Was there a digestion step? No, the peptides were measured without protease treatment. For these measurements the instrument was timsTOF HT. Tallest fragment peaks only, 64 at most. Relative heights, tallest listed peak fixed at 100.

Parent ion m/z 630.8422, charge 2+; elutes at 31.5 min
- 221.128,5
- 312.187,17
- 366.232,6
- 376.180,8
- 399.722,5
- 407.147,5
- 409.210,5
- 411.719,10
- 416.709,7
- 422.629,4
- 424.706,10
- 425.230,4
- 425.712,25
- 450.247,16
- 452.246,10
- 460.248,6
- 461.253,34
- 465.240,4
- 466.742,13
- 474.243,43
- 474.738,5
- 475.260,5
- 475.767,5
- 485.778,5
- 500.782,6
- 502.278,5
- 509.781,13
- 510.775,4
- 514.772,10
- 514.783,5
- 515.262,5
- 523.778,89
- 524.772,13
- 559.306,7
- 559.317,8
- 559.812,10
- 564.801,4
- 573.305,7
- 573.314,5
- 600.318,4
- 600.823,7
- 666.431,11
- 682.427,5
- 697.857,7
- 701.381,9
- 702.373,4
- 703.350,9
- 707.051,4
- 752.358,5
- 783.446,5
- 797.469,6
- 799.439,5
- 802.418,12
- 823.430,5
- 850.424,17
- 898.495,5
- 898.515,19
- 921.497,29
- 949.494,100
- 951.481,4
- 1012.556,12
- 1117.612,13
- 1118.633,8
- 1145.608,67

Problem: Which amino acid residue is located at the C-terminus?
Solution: P, proline.

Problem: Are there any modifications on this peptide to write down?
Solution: None to report.

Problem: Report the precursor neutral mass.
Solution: The expression (m/z − 1.00728) × 2 evaluates to 1259.670 Da.

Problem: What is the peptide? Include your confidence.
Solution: FTNTMRVVPVP (confidence 0.99)

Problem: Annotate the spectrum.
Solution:
312.187	y3
666.431	y6
797.469	y7
898.515	y8
1012.556	y9
376.180	b6^2
850.424	b7
425.712	b7^2
949.494	b8
523.778	b9^2
1145.608	b10
573.314	b10^2
416.709	b7-18^2
466.742	b8-17^2
514.772	b9-18^2
515.262	b9-17^2
564.801	b10-17^2
221.128	a2
921.497	a8
1117.612	a10

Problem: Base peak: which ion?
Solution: m/z 949.494, ion b8, the first 8 residues (FTNTMRVV), charge 1+.

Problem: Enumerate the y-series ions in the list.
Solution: y3, y6, y7, y8 and y9.

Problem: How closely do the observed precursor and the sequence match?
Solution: Expected m/z 630.8421; deviation +0.2 ppm.

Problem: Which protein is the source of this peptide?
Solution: Pyruvate kinase PKM (Pkm, P52480), residues 521 to 531.